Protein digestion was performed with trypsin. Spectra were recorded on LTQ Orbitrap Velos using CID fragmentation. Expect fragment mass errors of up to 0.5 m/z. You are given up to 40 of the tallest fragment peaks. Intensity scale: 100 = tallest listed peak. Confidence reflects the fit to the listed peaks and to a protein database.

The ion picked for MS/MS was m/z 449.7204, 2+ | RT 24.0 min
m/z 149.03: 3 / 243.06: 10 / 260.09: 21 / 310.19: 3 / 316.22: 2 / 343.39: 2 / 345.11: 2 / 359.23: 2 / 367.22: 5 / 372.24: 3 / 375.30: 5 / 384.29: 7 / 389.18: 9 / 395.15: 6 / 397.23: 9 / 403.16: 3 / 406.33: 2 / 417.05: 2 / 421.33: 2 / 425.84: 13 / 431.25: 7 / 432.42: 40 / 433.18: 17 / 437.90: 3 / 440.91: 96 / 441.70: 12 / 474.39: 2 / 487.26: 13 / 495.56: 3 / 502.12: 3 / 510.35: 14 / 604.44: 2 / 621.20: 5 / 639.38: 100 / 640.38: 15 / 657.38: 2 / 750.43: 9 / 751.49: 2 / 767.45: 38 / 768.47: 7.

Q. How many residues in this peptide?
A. Number of residues: 7.

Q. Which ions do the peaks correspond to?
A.
243.06: b2-17
260.09: b2
310.19: y2
372.24: b3-17
384.29: y6^2
389.18: b3
397.23: y3
440.91: precursor-18^2
502.12: b4
510.35: y4
639.38: y5
640.38: y5 13C
750.43: y6-17
751.49: y6-17 13C
767.45: y6
768.47: y6 13C

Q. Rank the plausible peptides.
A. MQELSYK 0.99

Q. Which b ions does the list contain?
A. b2, b3 and b4.

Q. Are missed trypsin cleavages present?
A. No site was missed.

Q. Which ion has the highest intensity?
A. m/z: 639.38 | Ion: y5 | Description: the last 5 residues (ELSYK), charge 1+

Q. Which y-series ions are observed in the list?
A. y2, y3, y4, y5 and y6.